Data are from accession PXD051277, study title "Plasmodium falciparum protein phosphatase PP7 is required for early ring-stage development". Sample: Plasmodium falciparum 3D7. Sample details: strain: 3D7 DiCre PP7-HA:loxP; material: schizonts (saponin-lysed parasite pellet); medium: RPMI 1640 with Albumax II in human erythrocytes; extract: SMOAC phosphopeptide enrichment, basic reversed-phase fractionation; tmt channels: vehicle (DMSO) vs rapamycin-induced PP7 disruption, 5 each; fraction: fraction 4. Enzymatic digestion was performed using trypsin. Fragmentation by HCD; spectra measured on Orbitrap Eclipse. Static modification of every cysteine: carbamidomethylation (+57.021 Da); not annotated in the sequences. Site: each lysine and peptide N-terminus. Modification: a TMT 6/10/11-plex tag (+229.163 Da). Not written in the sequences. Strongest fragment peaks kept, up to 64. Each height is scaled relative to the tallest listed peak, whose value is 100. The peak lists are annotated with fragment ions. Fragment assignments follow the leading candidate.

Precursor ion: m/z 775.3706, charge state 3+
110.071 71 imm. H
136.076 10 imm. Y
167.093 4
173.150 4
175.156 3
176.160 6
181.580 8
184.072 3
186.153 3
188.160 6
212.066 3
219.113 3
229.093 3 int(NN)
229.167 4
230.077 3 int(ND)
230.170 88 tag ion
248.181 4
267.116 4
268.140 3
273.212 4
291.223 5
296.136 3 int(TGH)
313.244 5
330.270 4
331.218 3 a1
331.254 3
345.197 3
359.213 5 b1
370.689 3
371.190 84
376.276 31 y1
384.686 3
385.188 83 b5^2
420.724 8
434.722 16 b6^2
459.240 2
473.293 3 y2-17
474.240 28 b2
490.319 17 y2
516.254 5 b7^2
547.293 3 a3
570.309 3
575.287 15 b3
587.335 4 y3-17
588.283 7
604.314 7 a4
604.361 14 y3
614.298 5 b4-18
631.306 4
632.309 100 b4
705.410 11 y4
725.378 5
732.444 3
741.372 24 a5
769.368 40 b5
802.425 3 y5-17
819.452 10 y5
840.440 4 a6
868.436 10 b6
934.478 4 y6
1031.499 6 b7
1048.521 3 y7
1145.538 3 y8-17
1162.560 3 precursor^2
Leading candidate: EDTGHVYMNNDNTNNK
Chance of being right: 0.99
Also possible: nothing close
Modifications: only the fixed ones
Elemental formula: C90[13C]8H152N26[15N]2O35S
Calculated mass: 2323.0905 Da
Share of listed intensity explained: 76%
Cleavages seen: 14 of 15
Source protein: HECT-type E3 ubiquitin transferase (PF3D7_0826100, Q8IB94)
Measured neutral mass: 2323.090 Da
Order not shown by the fragments: M8-N9